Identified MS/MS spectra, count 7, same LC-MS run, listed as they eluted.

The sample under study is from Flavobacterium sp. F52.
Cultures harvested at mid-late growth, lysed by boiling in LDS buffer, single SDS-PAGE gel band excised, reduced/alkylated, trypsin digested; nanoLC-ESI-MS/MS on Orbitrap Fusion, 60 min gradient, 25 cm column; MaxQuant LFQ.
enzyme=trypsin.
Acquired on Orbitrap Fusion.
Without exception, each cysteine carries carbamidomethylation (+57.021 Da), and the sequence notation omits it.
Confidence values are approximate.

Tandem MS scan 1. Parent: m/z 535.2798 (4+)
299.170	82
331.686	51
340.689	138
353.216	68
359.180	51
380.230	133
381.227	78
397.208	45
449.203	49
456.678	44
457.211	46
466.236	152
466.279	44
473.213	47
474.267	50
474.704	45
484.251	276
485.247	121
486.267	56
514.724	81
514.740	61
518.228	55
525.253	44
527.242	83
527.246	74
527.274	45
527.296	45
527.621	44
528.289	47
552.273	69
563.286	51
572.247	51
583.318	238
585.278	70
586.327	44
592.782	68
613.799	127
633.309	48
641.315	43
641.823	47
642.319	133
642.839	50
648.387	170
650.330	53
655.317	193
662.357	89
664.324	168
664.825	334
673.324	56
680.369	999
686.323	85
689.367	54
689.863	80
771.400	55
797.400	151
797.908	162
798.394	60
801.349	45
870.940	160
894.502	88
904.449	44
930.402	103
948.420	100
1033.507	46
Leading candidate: QVAVFDTAFHQTIPVEAHK
Chance of being right: 99%
Also possible: none close
Molecular formula: C98H148N26O28 | Precursor neutral mass: 2137.090 Da
Annotated peaks:
299.170	82	b3
331.686	51	y6-H2O²⁺
340.689	138	y6²⁺
353.216	68	unknown
359.180	51	unknown
380.230	133	b4-H2O
381.227	78	unknown
397.208	45	internal-PVEA
449.203	49	unknown
456.678	44	unknown
457.211	46	unknown
466.236	152	y4-H2O
466.279	44	unknown
473.213	47	unknown
474.267	50	unknown
474.704	45	unknown
484.251	276	y4
485.247	121	unknown
486.267	56	unknown
514.724	81	unknown
514.740	61	unknown
518.228	55	unknown
525.253	44	unknown
527.242	83	unknown
527.246	74	unknown
527.274	45	unknown
527.296	45	b5-H2O
527.621	44	unknown
528.289	47	unknown
552.273	69	unknown
563.286	51	unknown
572.247	51	unknown
583.318	238	y5
585.278	70	unknown
586.327	44	unknown
592.782	68	unknown
613.799	127	b11-H2O²⁺
633.309	48	unknown
641.315	43	unknown
641.823	47	unknown
642.319	133	b6-H2O
642.839	50	unknown
648.387	170	unknown
650.330	53	unknown
655.317	193	unknown
662.357	89	y6-H2O
664.324	168	b12-H2O²⁺
664.825	334	unknown
673.324	56	b12²⁺
680.369	999	y6
686.323	85	unknown
689.367	54	y12²⁺
689.863	80	y12²⁺ 13C
771.400	55	unknown
797.400	151	y14²⁺
797.908	162	y14²⁺ 13C
798.394	60	unknown
801.349	45	unknown
870.940	160	y15²⁺
894.502	88	y8
904.449	44	unknown
930.402	103	unknown
948.420	100	unknown
1033.507	46	unknown

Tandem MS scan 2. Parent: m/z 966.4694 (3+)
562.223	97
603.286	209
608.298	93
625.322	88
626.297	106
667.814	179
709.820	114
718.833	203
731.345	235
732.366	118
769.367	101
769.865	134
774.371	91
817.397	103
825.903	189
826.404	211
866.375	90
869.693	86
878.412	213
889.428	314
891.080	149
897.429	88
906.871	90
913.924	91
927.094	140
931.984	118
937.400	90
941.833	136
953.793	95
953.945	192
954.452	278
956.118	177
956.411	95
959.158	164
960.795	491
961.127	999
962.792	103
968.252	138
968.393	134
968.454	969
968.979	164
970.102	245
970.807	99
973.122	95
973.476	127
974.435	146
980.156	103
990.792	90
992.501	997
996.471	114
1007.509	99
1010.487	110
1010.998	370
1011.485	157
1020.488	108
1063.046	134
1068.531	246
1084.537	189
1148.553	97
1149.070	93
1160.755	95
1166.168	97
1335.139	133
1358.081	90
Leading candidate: NLQNHYNAIHETTIQELFQQDNAR
Chance of being right: 90%
Also possible: none close
Molecular formula: C124H189N39O42 | Precursor neutral mass: 2896.386 Da
Annotated peaks:
562.223	97	unknown
603.286	209	y5
608.298	93	unknown
625.322	88	unknown
626.297	106	unknown
667.814	179	b11²⁺
709.820	114	b12-NH3²⁺
718.833	203	unknown
731.345	235	y6
732.366	118	unknown
769.367	101	unknown
769.865	134	unknown
774.371	91	unknown
817.397	103	unknown
825.903	189	unknown
826.404	211	unknown
866.375	90	b7-H2O
869.693	86	unknown
878.412	213	y7
889.428	314	b15²⁺
891.080	149	unknown
897.429	88	unknown
906.871	90	unknown
913.924	91	unknown
927.094	140	unknown
931.984	118	unknown
937.400	90	unknown
941.833	136	unknown
953.793	95	unknown
953.945	192	b16²⁺
954.452	278	b16²⁺ 13C
956.118	177	unknown
956.411	95	unknown
959.158	164	unknown
960.795	491	parent-NH3³⁺
961.127	999	parent-NH3³⁺ 13C
962.792	103	unknown
968.252	138	unknown
968.393	134	unknown
968.454	969	unknown
968.979	164	unknown
970.102	245	unknown
970.807	99	unknown
973.122	95	unknown
973.476	127	y8-H2O
974.435	146	unknown
980.156	103	unknown
990.792	90	unknown
992.501	997	unknown
996.471	114	unknown
1007.509	99	y17²⁺
1010.487	110	b17²⁺
1010.998	370	unknown
1011.485	157	unknown
1020.488	108	unknown
1063.046	134	unknown
1068.531	246	b9
1084.537	189	unknown
1148.553	97	unknown
1149.070	93	unknown
1160.755	95	unknown
1166.168	97	unknown
1335.139	133	unknown
1358.081	90	unknown

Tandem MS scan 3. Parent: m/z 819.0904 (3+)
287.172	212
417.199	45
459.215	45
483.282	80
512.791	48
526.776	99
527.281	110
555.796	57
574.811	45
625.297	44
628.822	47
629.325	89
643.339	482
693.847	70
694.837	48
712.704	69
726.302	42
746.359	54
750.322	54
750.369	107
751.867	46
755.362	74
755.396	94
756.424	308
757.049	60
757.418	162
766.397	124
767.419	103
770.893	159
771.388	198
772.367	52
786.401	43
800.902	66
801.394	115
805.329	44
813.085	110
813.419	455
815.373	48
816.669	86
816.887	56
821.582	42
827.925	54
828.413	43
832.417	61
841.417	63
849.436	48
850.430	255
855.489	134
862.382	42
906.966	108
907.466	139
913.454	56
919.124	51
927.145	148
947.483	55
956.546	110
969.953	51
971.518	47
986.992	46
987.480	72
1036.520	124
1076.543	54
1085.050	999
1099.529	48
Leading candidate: TGKPVFEGVHGFENTVIPELER
Chance of being right: 99%
Also possible: none close
Molecular formula: C111H171N29O34 | Precursor neutral mass: 2454.249 Da
Annotated peaks:
287.172	212	b3
417.199	45	unknown
459.215	45	unknown
483.282	80	unknown
512.791	48	unknown
526.776	99	b10²⁺
527.281	110	y9-NH3²⁺
555.796	57	unknown
574.811	45	unknown
625.297	44	unknown
628.822	47	b12²⁺
629.325	89	internal-PVFEGV
643.339	482	y5
693.847	70	y12-NH3²⁺
694.837	48	unknown
712.704	69	unknown
726.302	42	unknown
746.359	54	unknown
750.322	54	unknown
750.369	107	b14²⁺
751.867	46	unknown
755.362	74	unknown
755.396	94	unknown
756.424	308	y6
757.049	60	unknown
757.418	162	unknown
766.397	124	y20³⁺
767.419	103	unknown
770.893	159	y13²⁺
771.388	198	y13²⁺ 13C
772.367	52	unknown
786.401	43	unknown
800.902	66	b15²⁺
801.394	115	unknown
805.329	44	unknown
813.085	110	parent-H2O³⁺
813.419	455	parent-NH3³⁺
815.373	48	unknown
816.669	86	unknown
816.887	56	unknown
821.582	42	unknown
827.925	54	unknown
828.413	43	unknown
832.417	61	unknown
841.417	63	b16-H2O²⁺
849.436	48	unknown
850.430	255	b16²⁺
855.489	134	y7
862.382	42	unknown
906.966	108	b17²⁺
907.466	139	b17²⁺ 13C
913.454	56	y16²⁺
919.124	51	unknown
927.145	148	unknown
947.483	55	unknown
956.546	110	y8
969.953	51	unknown
971.518	47	unknown
986.992	46	y17²⁺
987.480	72	unknown
1036.520	124	y18²⁺
1076.543	54	b20²⁺
1085.050	999	y19²⁺
1099.529	48	unknown

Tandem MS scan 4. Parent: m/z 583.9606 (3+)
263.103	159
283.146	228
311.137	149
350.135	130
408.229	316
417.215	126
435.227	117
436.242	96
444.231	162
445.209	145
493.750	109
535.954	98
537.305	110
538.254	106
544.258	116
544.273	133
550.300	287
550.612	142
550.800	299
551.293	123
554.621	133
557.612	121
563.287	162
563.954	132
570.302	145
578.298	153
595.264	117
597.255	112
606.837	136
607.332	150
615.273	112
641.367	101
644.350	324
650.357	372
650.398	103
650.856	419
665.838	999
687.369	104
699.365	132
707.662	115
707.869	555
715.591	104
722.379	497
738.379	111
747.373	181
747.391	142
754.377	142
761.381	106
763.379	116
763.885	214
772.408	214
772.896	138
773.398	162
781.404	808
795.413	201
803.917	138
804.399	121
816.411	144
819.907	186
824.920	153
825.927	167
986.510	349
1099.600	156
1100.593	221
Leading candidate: TSFDSIIDVQHVNFK
Chance of being right: 99%
Also possible: none close
Molecular formula: C79H120N20O25 | Precursor neutral mass: 1748.860 Da
Annotated peaks:
263.103	159	unknown
283.146	228	unknown
311.137	149	unknown
350.135	130	internal-SFD
408.229	316	y3
417.215	126	unknown
435.227	117	unknown
436.242	96	y7²⁺
444.231	162	unknown
445.209	145	unknown
493.750	109	y8²⁺
535.954	98	unknown
537.305	110	unknown
538.254	106	unknown
544.258	116	unknown
544.273	133	unknown
550.300	287	y9²⁺
550.612	142	unknown
550.800	299	y9²⁺ 13C
551.293	123	unknown
554.621	133	unknown
557.612	121	unknown
563.287	162	unknown
563.954	132	unknown
570.302	145	unknown
578.298	153	parent-NH3³⁺
595.264	117	unknown
597.255	112	unknown
606.837	136	y10²⁺
607.332	150	unknown
615.273	112	unknown
641.367	101	unknown
644.350	324	y5
650.357	372	y11²⁺
650.398	103	unknown
650.856	419	y11²⁺ 13C
665.838	999	unknown
687.369	104	unknown
699.365	132	y12-NH3²⁺
707.662	115	unknown
707.869	555	y12²⁺
715.591	104	unknown
722.379	497	unknown
738.379	111	unknown
747.373	181	unknown
747.391	142	unknown
754.377	142	unknown
761.381	106	unknown
763.379	116	unknown
763.885	214	unknown
772.408	214	y6
772.896	138	y13-NH3²⁺
773.398	162	y13-NH3²⁺ 13C
781.404	808	y13²⁺
795.413	201	unknown
803.917	138	unknown
804.399	121	unknown
816.411	144	y14-NH3²⁺
819.907	186	unknown
824.920	153	y14²⁺
825.927	167	unknown
986.510	349	y8
1099.600	156	y9
1100.593	221	unknown

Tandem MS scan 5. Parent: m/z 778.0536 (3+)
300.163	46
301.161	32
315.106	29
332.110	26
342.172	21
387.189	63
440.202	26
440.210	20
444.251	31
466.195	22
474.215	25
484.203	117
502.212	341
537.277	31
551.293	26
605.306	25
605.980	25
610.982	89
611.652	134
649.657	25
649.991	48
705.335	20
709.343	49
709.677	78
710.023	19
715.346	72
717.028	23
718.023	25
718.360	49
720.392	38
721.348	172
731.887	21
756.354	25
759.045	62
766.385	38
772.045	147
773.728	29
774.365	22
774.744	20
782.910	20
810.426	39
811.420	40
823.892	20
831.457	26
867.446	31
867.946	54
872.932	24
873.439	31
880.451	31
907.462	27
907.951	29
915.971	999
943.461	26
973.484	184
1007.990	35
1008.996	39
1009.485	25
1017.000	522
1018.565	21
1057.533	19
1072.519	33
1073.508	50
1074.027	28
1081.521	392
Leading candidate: GLESDPNGTTFILNWDKPAEK
Chance of being right: 90%
Also possible: none close
Molecular formula: C104H158N26O35 | Precursor neutral mass: 2331.139 Da
Annotated peaks:
300.163	46	unknown
301.161	32	unknown
315.106	29	unknown
332.110	26	internal-ESD
342.172	21	unknown
387.189	63	b4
440.202	26	unknown
440.210	20	unknown
444.251	31	unknown
466.195	22	unknown
474.215	25	a5
484.203	117	b5-H2O
502.212	341	b5
537.277	31	unknown
551.293	26	unknown
605.306	25	unknown
605.980	25	unknown
610.982	89	unknown
611.652	134	unknown
649.657	25	unknown
649.991	48	unknown
705.335	20	unknown
709.343	49	unknown
709.677	78	unknown
710.023	19	unknown
715.346	72	unknown
717.028	23	unknown
718.023	25	unknown
718.360	49	unknown
720.392	38	unknown
721.348	172	y19³⁺
731.887	21	unknown
756.354	25	unknown
759.045	62	y20³⁺
766.385	38	unknown
772.045	147	parent-H2O³⁺
773.728	29	unknown
774.365	22	unknown
774.744	20	unknown
782.910	20	unknown
810.426	39	y14²⁺
811.420	40	unknown
823.892	20	unknown
831.457	26	unknown
867.446	31	y15²⁺
867.946	54	y15²⁺ 13C
872.932	24	unknown
873.439	31	y7
880.451	31	unknown
907.462	27	y16-NH3²⁺
907.951	29	unknown
915.971	999	y16²⁺
943.461	26	unknown
973.484	184	y17²⁺
1007.990	35	y18-H2O²⁺
1008.996	39	unknown
1009.485	25	unknown
1017.000	522	y18²⁺
1018.565	21	unknown
1057.533	19	unknown
1072.519	33	y19-H2O²⁺
1073.508	50	unknown
1074.027	28	unknown
1081.521	392	y19²⁺

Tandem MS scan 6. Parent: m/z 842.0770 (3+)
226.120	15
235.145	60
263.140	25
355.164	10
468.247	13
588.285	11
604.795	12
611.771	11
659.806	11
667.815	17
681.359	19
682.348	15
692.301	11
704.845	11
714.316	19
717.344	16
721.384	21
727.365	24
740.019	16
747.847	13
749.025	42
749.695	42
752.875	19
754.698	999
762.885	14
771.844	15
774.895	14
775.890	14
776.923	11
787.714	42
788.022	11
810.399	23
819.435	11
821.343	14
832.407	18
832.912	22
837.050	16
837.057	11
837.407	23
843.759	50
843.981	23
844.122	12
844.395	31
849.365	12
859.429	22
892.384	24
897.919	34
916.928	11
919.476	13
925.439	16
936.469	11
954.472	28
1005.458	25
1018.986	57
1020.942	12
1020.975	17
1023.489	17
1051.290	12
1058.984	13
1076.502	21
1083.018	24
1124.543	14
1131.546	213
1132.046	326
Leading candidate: YVPQELMDQWELRDPVTNYK
Chance of being right: 90%
Also possible: none close
Molecular formula: C114H170N28O35S | Precursor neutral mass: 2523.209 Da
Annotated peaks:
226.120	15	unknown
235.145	60	a2
263.140	25	b2
355.164	10	unknown
468.247	13	unknown
588.285	11	unknown
604.795	12	unknown
611.771	11	unknown
659.806	11	unknown
667.815	17	unknown
681.359	19	unknown
682.348	15	unknown
692.301	11	unknown
704.845	11	unknown
714.316	19	unknown
717.344	16	unknown
721.384	21	y6
727.365	24	unknown
740.019	16	unknown
747.847	13	unknown
749.025	42	unknown
749.695	42	unknown
752.875	19	unknown
754.698	999	y18³⁺
762.885	14	unknown
771.844	15	unknown
774.895	14	y12²⁺
775.890	14	unknown
776.923	11	unknown
787.714	42	unknown
788.022	11	unknown
810.399	23	unknown
819.435	11	unknown
821.343	14	unknown
832.407	18	y13²⁺
832.912	22	y13²⁺ 13C
837.050	16	unknown
837.057	11	unknown
837.407	23	unknown
843.759	50	unknown
843.981	23	unknown
844.122	12	unknown
844.395	31	b7-NH3
849.365	12	unknown
859.429	22	unknown
892.384	24	unknown
897.919	34	y14²⁺
916.928	11	unknown
919.476	13	unknown
925.439	16	unknown
936.469	11	unknown
954.472	28	y15²⁺
1005.458	25	unknown
1018.986	57	y16²⁺
1020.942	12	unknown
1020.975	17	unknown
1023.489	17	unknown
1051.290	12	unknown
1058.984	13	unknown
1076.502	21	unknown
1083.018	24	y17²⁺
1124.543	14	unknown
1131.546	213	y18²⁺
1132.046	326	y18²⁺ 13C

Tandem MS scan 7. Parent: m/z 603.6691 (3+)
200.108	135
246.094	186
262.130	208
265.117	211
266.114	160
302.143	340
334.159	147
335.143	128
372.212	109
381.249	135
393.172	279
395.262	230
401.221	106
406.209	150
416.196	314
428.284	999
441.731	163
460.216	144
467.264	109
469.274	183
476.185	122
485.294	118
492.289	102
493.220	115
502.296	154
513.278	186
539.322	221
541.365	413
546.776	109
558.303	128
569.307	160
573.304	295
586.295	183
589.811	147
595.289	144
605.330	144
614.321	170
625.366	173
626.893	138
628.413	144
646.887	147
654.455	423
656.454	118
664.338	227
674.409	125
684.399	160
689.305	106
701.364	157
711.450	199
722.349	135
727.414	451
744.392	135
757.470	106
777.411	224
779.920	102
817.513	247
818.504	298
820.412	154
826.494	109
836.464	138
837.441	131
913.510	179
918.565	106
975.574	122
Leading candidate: AFNMGLVASTYLLPLAK
Chance of being right: 90%
Also possible: none close
Molecular formula: C85H137N19O22S | Precursor neutral mass: 1807.985 Da
Annotated peaks:
200.108	135	unknown
246.094	186	unknown
262.130	208	unknown
265.117	211	unknown
266.114	160	unknown
302.143	340	unknown
334.159	147	unknown
335.143	128	unknown
372.212	109	unknown
381.249	135	unknown
393.172	279	unknown
395.262	230	unknown
401.221	106	unknown
406.209	150	unknown
416.196	314	unknown
428.284	999	y4
441.731	163	unknown
460.216	144	unknown
467.264	109	unknown
469.274	183	unknown
476.185	122	unknown
485.294	118	unknown
492.289	102	unknown
493.220	115	unknown
502.296	154	unknown
513.278	186	unknown
539.322	221	unknown
541.365	413	y5
546.776	109	unknown
558.303	128	unknown
569.307	160	unknown
573.304	295	unknown
586.295	183	unknown
589.811	147	unknown
595.289	144	unknown
605.330	144	unknown
614.321	170	unknown
625.366	173	unknown
626.893	138	unknown
628.413	144	unknown
646.887	147	unknown
654.455	423	y6
656.454	118	unknown
664.338	227	unknown
674.409	125	unknown
684.399	160	unknown
689.305	106	unknown
701.364	157	unknown
711.450	199	unknown
722.349	135	unknown
727.414	451	unknown
744.392	135	unknown
757.470	106	unknown
777.411	224	unknown
779.920	102	unknown
817.513	247	y7
818.504	298	unknown
820.412	154	unknown
826.494	109	unknown
836.464	138	unknown
837.441	131	unknown
913.510	179	unknown
918.565	106	y8
975.574	122	unknown